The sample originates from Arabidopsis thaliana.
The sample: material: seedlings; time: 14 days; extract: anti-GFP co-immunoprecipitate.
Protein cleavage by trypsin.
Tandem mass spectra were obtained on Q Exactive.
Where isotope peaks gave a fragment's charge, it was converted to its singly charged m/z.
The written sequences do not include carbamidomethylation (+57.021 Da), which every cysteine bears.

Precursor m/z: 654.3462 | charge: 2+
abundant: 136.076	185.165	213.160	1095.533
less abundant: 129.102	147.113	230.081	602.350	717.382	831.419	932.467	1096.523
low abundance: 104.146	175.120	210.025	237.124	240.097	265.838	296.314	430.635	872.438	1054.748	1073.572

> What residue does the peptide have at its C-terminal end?
Lysine, K.

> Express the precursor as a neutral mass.
The expression (m/z − 1.00728) × 2 evaluates to 1306.678 Da.

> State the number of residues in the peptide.
A total of 12 residues.

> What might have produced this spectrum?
{"LVYTNDGGEIVK": "high, 99%"}

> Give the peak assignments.
mz,ion
129.102,y1-H2O
136.076,imm Y
147.113,y1
185.165,a2
213.160,b2
602.350,y6
717.382,y7
831.419,y8
932.467,y9
1095.533,y10

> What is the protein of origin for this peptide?
Ferredoxin--NADP reductase, leaf isozyme 1, chloroplastic (LFNR1, Q9FKW6), residues 164 to 175 (other genes whose proteins hold it: 4).

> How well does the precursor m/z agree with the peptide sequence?
The error is +0.7 ppm, given a calculated m/z of 654.3457.

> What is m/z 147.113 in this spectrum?
m/z 147.113 is labelled y1, which refers to the last residue (K), charge 1+.

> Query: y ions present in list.
y1, y6, y7, y8, y9 and y10.